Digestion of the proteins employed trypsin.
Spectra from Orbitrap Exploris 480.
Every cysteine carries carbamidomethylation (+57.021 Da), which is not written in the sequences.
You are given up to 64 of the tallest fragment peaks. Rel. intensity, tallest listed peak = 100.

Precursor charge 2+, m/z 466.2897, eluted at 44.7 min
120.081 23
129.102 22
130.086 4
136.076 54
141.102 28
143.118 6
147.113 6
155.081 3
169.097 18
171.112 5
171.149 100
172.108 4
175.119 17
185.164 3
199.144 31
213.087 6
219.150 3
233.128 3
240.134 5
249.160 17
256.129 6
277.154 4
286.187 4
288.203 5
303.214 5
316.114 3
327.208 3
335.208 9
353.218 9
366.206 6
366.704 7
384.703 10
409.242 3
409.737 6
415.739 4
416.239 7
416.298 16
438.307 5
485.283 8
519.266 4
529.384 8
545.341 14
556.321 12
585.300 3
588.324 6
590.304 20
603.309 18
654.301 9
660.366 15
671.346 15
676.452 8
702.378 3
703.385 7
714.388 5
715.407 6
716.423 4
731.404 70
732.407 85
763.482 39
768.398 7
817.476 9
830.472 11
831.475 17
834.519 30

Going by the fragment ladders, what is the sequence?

In neutral form, the 2+ precursor at m/z 466.2897 has a mass of 930.565 Da.

The y-ion series, read from the C-terminus, with a start of 19.018 (water plus a proton):
y1 175.119: +156.101 = R
y2 303.214: +128.095 = K
y3 416.298: +113.084 = L/I
y4 529.384: +113.086 = L/I
y5 676.452: +147.068 = F
y6 763.482: +87.030 = S
y7 834.519: +71.037 = A
Subtracting the last y ion from MH+: 97.05 = P

b series (read from the N-terminus; start 1.007, a proton):
b2 169.097: +168.090 = a gap that may be A + P (this step gives no order)
b3 256.129: +87.032 = S

Peptide: PASFLLKR | calculated mass: 930.565 Da. Caveat: nothing in these steps tells L from I.

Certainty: confident, 99%
Ions assigned: [(120.08, "imm. F"), (141.10, "a2"), (169.10, "b2"), (175.12, "y1"), (256.13, "b3"), (286.19, "y2-NH3"), (303.21, "y2"), (416.30, "y3"), (529.38, "y4"), (676.45, "y5"), (763.48, "y6"), (834.52, "y7")]